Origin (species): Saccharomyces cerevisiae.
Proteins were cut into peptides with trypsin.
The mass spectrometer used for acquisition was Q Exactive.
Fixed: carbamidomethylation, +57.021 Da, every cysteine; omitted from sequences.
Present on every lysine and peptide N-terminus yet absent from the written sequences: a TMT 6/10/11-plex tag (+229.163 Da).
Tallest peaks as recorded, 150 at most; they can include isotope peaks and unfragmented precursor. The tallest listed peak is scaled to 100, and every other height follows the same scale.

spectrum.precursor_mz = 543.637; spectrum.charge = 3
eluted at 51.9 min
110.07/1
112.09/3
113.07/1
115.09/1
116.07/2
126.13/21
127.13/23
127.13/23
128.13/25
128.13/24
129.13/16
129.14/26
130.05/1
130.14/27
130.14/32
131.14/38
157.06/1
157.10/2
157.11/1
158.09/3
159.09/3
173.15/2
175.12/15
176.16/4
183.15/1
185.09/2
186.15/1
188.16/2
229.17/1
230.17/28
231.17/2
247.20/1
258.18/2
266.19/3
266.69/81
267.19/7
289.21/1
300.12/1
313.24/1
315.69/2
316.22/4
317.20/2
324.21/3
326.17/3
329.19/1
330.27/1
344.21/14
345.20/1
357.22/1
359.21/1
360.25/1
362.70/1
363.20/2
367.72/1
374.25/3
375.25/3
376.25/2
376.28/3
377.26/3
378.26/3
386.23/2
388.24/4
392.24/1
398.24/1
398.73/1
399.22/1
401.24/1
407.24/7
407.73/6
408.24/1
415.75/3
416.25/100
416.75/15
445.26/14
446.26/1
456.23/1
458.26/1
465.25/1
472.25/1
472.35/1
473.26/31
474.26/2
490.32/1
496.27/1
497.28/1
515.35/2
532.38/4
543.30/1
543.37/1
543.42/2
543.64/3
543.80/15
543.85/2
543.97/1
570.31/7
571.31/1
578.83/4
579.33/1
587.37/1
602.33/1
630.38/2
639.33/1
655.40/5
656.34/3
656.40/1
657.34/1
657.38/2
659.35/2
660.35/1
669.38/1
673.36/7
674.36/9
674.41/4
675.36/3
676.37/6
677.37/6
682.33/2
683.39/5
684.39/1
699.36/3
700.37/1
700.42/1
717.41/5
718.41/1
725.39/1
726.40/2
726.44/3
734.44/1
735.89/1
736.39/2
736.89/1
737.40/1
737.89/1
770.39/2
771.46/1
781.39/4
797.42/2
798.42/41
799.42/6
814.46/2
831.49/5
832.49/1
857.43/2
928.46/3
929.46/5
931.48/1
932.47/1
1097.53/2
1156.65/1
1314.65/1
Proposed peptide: NEPIDPSDKR (firm)
Modified residues: only the fixed ones
Elemental formula: C64[13C]8H119N17[15N]2O23
Intensity explained: 80%
Bonds covered: 9 of 9
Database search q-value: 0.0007
Source protein: Long-chain-fatty-acid--CoA ligase 4 (FAA4, P47912)
Neutral mass: 1627.889 Da
Peak identities: 416.25 [y5^2] | 266.69 [y2^2] | 798.42 [b5] | 131.14 [tag reporter] | 130.14 [tag reporter] | 473.26 [b2] | 230.17 [whole tag] | 130.14 [tag reporter] | 129.14 [tag reporter] | 128.13 [tag reporter] | 128.13 [tag reporter] | 127.13 [tag reporter] | 127.13 [tag reporter] | 126.13 [tag reporter] | 129.13 [tag reporter] | 416.75 [y5^2 iso1] | 175.12 [y1] | 445.26 [a2] | 344.21 [b1] | 267.19 [y2^2 iso1] | 407.24 [y5-H2O^2] | 570.31 [b3] | 799.42 [b5 iso1] | 407.73 [y5-NH3^2] | 831.49 [y5] | 683.39 [b4] | 717.41 [y4-NH3] | 655.40 [a4] | 316.22 [a1] | 532.38 [y2] | 578.83 [y8^2] | 781.39 [b5-NH3] | 324.21 [y3^2] | 112.09 [R-NH3 immonium] | 543.64 [prec^3] | 326.17 [internal PID] | 158.09 [y1-NH3] | 814.46 [y5-NH3] | 515.35 [y2-NH3] | 474.26 [b2 iso1] | 258.18 [y2-NH3^2] | 157.10 [internal PS-CO] | 657.38 [internal PSDK] | 315.69 [y3-NH3^2] | 1097.53 [b8] | 630.38 [y3-NH3] | 185.09 [internal PS] | 231.17 [whole tag iso1] | 734.44 [y4] | 367.72 [y4^2] | 300.12 [internal DPS] | 359.21 [y4-NH3^2] | 832.49 [y5 iso1] | 157.11 [y1-H2O] | 446.26 [a2 iso1] | 718.41 [y4-NH3 iso1] | 579.33 [y8^2 iso1] | 571.31 [b3 iso1] | 408.24 [y5-NH3^2 iso1] | 456.23 [b2-NH3] | 684.39 [b4 iso1] | 465.25 [y6-NH3^2] | 656.40 [a4 iso1] | 543.97 [prec^3 iso1] | 1156.65 [y8]